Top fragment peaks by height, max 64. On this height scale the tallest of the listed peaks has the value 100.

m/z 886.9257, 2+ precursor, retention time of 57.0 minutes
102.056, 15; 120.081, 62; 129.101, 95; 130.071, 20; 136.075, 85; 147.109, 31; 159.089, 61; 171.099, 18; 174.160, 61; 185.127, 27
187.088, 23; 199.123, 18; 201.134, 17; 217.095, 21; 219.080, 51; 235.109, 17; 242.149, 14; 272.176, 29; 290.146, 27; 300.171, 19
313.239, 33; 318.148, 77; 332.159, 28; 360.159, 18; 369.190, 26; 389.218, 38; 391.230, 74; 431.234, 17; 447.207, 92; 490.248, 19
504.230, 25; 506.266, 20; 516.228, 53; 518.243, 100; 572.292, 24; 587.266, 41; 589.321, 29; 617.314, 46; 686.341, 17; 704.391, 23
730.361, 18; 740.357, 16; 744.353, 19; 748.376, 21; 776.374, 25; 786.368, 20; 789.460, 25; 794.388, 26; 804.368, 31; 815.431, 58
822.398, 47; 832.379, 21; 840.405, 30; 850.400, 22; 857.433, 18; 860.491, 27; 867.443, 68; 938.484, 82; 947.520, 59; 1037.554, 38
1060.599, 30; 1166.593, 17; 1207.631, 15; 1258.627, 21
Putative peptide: GEYTDM[Oxidation]LSAGIIDPFK
Confidence in the match: 90%
Next best: none
Elemental formula: C79H121N17O27S; Monoisotopic mass: 1771.8339 Da; Precursor mass error: +1.7 ppm; Cleavages seen: 7 of 15; Neutral mass: 1771.837 Da; Order taken from the database: G1-D5, G10-I12, P14-K16
Interpreted peaks: immonium E (102.056), immonium F (120.081), immonium Y (136.075), y3 (391.230), y4 (506.266), y7 (789.460), y8 (860.491), y9 (947.520), y10 (1060.599), y11 (1207.631)
Apparently also in the isolation window: ALNGVSSDIQGTDFSEVAYESVLEK (3+), giving b2 (185.127), b8 (744.353), b9 (857.433), y7 (867.443), y8 (938.484), y9 (1037.554), y10 (1166.593)

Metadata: Peptides were produced with trypsin as the protease.